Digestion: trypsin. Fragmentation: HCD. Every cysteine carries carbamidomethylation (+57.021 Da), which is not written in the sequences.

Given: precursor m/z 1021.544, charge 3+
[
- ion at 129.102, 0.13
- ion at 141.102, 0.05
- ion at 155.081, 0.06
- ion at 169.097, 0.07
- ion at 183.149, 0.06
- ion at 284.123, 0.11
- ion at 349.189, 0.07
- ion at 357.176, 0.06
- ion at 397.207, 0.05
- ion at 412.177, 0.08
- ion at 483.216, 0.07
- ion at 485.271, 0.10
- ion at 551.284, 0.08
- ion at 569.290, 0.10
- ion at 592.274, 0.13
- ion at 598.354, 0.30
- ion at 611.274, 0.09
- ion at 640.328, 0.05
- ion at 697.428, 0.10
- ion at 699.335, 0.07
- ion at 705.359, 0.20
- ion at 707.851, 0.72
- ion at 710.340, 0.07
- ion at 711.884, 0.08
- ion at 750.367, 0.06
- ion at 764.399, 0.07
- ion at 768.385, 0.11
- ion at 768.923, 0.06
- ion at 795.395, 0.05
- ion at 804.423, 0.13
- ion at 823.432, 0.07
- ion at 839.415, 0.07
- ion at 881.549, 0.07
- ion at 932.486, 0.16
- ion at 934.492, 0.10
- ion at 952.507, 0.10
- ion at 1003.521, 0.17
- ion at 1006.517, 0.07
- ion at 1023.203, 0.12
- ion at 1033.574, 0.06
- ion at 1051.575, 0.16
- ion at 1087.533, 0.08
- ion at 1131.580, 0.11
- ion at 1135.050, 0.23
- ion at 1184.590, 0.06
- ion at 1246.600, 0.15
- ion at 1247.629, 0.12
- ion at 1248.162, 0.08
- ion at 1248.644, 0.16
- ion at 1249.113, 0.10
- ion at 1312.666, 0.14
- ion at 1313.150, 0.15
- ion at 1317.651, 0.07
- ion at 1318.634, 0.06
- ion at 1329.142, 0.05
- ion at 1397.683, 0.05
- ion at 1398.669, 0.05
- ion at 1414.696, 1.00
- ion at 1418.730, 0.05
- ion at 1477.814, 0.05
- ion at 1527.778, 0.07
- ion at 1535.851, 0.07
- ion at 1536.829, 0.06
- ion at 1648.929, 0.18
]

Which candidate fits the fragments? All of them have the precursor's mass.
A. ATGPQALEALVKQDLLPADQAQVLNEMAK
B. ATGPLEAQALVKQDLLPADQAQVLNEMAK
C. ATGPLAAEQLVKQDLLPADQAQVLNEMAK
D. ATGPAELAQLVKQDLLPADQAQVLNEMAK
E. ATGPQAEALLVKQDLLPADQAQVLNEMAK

Selected: B, ATGPLEAQALVKQDLLPADQAQVLNEMAK.

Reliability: 99%
Annotated peaks:
- 1414.696: y13
- 707.851: y13++
- 705.359: y6
- 1648.929: b16
- 1003.521: y9
- 1051.575: b11
- 932.486: y8
- 1246.600: y11
- 804.423: y7
- 592.274: y5
- 129.102: y1-H2O
- 284.123: internal-PAD
- 1131.580: y10
- 768.385: b8
- 569.290: b6
- 934.492: b10-H2O
- 485.271: internal-KQDL
- 952.507: b10
- 611.274: internal-PADQAQ
- 551.284: b6-H2O
- 711.884: b14++
- 764.399: y14++
- 483.216: internal-PADQA
- 839.415: b9
- 1527.778: y14
- 1006.517: y18++
- 1317.651: y12
- 699.335: y13-NH3++
- 1535.851: b15
- 169.097: internal-PA
- 349.189: y3
- 750.367: b8-H2O
- 357.176: internal-QDL
- 1033.574: b11-H2O
- 155.081: b2-H2O
- 1397.683: y13-NH3
- 640.328: b7
- 397.207: internal-GPLE
- 141.102: internal-PA-CO